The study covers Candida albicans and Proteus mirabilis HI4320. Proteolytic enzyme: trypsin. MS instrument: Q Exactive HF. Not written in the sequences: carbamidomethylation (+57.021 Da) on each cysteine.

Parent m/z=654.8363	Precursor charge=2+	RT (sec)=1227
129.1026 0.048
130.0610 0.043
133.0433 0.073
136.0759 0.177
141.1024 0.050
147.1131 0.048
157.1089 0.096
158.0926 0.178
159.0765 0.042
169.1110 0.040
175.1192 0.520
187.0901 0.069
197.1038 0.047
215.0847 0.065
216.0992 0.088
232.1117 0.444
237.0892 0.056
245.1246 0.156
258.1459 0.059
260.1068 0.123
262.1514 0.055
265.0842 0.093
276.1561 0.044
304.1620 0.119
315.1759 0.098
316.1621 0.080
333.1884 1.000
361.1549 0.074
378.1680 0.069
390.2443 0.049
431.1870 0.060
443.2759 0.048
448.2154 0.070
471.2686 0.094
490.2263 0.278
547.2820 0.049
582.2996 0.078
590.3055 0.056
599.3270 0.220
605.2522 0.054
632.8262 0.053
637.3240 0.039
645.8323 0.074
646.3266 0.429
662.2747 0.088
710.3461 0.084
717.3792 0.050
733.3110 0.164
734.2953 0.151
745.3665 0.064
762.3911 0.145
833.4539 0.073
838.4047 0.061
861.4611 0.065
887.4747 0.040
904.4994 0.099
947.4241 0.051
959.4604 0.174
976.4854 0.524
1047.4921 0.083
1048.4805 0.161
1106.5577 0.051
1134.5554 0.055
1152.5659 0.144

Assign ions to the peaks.
mz,ion
333.1884,y3
976.4854,b9
175.1192,y1
646.3266,prec-NH3++
599.3270,b6
158.0926,y1-NH3
136.0759,Imm-Y
959.4604,b9-NH3
245.1246,y2-NH3
762.3911,b7
1152.5659,y11
315.1759,y3-H2O
157.1089,y1-H2O
471.2686,b5
216.0992,internal GGT
710.3461,y6
316.1621,y3-NH3
582.2996,b6-NH3
645.8323,prec-H2O++
448.2154,y4
378.1680,internal YVD
861.4611,b8
745.3665,b7-NH3
838.4047,y7
431.1870,y4-NH3
258.1459,internal GTV
1134.5554,b11
262.1514,y2
1106.5577,a11
547.2820,y5
443.2759,a5
197.1038,b2-NH3
159.0765,internal GT

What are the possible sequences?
{"RGGTVQYVDASR": 0.99}

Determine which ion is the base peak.
Assignment for m/z 333.1884: y3, i.e. the last 3 residues (ASR), charge 1+.